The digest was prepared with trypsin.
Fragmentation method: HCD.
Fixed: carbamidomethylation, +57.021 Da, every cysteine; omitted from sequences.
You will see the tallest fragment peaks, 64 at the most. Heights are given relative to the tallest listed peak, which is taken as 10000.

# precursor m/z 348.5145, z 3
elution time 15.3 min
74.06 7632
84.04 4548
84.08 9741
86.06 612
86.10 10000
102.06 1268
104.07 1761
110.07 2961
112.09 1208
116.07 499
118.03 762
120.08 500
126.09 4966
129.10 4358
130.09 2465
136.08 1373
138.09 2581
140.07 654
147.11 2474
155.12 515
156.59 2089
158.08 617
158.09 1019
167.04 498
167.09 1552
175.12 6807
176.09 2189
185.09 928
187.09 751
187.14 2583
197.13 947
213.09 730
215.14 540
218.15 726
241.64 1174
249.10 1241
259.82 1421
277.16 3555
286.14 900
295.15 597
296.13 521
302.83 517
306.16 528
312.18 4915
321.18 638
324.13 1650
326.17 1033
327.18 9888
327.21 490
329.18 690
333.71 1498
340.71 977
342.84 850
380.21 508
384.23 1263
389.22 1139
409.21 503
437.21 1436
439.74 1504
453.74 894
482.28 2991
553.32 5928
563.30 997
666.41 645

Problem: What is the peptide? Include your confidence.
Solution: M(+15.99)ETIAK(+42.01)HR
Chance of being right: 0.90

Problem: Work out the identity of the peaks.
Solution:
ion	m/z
L/I immonium	86.10
precursor-CH4SO+++	327.18
T immonium	74.06
y1	175.12
y4	553.32
K(ac)-NH3 immonium	126.09
y2	312.18
E-H2O immonium	84.04
y4++	277.16
y3	482.28
H immonium	110.07
y2++	156.59
y7-H2O++	439.74
y5++	333.71
E immonium	102.06
y6++	384.23
R-NH3 immonium	112.09
y3++	241.64
y1-NH3	158.09
precursor-NH3+++	342.84
b2-CH4SO	213.09
y5	666.41
y2-NH3	295.15

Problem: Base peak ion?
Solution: m/z 86.10 is L/I immonium: the immonium ion of leucine or isoleucine.

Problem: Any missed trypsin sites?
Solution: None were missed.

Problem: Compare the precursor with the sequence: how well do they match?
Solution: m/z (calc) = 348.5149; error = -1.2 ppm.

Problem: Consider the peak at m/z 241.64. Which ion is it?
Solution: m/z 241.64 is identified as y3++, representing the last 3 residues (KHR), charge 2+.